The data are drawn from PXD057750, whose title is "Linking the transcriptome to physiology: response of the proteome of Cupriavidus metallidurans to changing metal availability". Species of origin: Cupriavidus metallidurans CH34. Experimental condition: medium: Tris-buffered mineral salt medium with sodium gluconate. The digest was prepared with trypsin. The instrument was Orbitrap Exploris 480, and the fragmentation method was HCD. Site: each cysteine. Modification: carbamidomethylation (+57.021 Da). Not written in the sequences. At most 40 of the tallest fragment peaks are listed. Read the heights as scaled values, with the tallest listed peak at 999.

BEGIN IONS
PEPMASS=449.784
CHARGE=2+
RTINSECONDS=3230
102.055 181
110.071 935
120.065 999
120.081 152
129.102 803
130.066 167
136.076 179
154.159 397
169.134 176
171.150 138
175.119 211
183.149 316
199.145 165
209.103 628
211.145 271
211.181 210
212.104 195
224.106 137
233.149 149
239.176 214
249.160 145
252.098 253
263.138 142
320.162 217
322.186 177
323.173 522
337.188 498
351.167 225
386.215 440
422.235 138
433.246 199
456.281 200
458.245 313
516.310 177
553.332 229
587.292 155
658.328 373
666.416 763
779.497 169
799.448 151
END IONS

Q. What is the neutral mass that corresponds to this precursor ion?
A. 897.553 Da [(m/z − 1.00728) × 2].

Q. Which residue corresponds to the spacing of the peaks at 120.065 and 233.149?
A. The residue mass of leucine or isoleucine (L/I) is 113.084, which matches the gap of 113.084.

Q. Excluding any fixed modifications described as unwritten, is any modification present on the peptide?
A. No, nothing to report.

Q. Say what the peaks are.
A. y1-H2O at 102.055, y1 at 120.065, b2-NH3 at 211.145, y2 at 233.149, b4 at 456.281, b5 at 553.332, b6 at 666.416, b7 at 779.497

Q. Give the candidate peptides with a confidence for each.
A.
1. KVVEPLIT, probability 0.95

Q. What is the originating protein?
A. Large ribosomal subunit protein bL17 (rplQ, Q1LI64), residues 46 to 53.

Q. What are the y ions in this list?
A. y1 and y2.

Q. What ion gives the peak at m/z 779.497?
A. m/z: 779.497 | Ion: b7 | Description: the first 7 residues (KVVEPLI), charge 1+